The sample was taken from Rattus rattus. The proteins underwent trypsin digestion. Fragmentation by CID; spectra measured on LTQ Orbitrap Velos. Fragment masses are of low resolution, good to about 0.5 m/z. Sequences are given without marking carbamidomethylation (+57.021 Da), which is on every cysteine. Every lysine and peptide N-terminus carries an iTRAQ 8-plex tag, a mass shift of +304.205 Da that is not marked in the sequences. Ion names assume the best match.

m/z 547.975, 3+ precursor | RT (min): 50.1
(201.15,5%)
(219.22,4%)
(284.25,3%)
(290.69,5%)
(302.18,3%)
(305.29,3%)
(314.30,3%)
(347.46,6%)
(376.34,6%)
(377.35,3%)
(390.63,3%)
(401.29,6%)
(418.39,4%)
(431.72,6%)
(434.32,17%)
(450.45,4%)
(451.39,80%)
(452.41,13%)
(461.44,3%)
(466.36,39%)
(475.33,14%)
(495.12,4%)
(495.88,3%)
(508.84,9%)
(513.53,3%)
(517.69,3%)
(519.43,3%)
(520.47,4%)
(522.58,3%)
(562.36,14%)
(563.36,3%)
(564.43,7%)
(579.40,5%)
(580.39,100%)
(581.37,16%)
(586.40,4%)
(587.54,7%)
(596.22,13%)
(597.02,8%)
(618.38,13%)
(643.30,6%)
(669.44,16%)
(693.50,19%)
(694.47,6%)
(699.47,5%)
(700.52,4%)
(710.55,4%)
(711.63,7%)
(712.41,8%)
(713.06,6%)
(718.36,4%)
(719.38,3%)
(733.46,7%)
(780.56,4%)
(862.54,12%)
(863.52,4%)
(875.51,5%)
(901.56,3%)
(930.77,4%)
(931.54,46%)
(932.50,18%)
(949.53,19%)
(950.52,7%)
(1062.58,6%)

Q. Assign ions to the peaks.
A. 451.39 (y1 +K); 580.39 (y2 +E); 290.69 (y2++); 693.50 (y3 +L); 780.56 (y4 +S); 434.32 (b1 +E); 618.38 (b3 +LA); 733.46 (b4 +D); 862.54 (b5 +E); 949.53 (b6 +S); 475.33 (b6++); 1062.58 (b7 +L); 562.36 (y2-H2O); 931.54 (b6-H2O); 466.36 (b6-H2O++); 519.43 (a2); 596.22 (b8++ or y8-H2O++); 452.41 (y1 M+1); 581.37 (y2 M+1); 694.47 (y3 M+1); 863.52 (b5 M+1); 932.50 (b6-H2O M+1); 950.52 (b6 M+1)

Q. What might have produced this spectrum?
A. ELADESLEK
ID confidence: high, 99%
Lower-ranked matches: none in contention

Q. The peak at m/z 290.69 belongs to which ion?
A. m/z 290.69 corresponds to y2++, i.e. the last 2 residues (EK), charge 2+.

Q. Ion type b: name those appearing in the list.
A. b1, b3, b4, b5, b6 and b7.